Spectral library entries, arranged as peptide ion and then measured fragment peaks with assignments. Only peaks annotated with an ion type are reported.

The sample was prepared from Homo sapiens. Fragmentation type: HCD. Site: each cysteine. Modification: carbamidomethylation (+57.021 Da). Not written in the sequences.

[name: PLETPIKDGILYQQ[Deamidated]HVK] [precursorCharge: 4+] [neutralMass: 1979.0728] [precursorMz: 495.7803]
|Product m/z|intensity|annotation|
|:---|:---|:---|
|110.073|209|immonium H|
|129.104|509|y1-H2O+|
|130.088|127|y1-NH3+|
|136.077|999|immonium Y|
|147.114|208|y1+|
|183.151|481|a2+|
|211.146|268|b2+|
|215.141|111|internal-LE-CO|
|237.137|107|internal-HV|
|243.136|133|internal-LE|
|246.183|150|y2+|
|267.111|105|internal-Q[Deamidated]H|
|286.143|113|internal-DGI|
|340.188|181|b3+|
|366.180|92|internal-Q[Deamidated]HV|
|383.244|231|y3+|
|395.172|100|internal-QQ[Deamidated]H|
|402.211|154|y6++|
|414.239|223|internal-IKDG|
|423.227|97|b4-H2O+|
|441.239|402|b4+|
|447.753|144|b8++|
|476.272|124|b9++|
|512.289|301|y4+|
|538.290|139|b5+|
|623.315|289|y5-NH3+|
|624.374|133|internal-PIKDGI|
|640.347|435|y5+|
|651.377|226|b6+|
|665.372|128|y11++|
|770.443|117|y13++|
|803.412|599|y6+|
|916.494|175|y7+|
|951.525|190|b9+|
|1064.603|195|b10+|
Confidence: 0.98

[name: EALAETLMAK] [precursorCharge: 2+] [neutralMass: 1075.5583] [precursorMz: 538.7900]
|Product m/z|intensity|annotation|
|:---|:---|:---|
|129.102|156|y1-H2O+|
|130.086|105|y1-NH3+|
|147.113|163|y1+|
|173.093|408|a2+|
|183.076|546|b2-H2O+|
|201.087|699|b2+|
|215.139|116|internal-TL|
|218.150|451|y2+|
|296.160|999|b3-H2O+|
|349.189|579|y3+|
|367.197|160|b4-H2O+|
|462.272|187|y4+|
|563.324|581|y5+|
|692.363|620|y6+|
|763.405|888|y7+|
Confidence: 0.90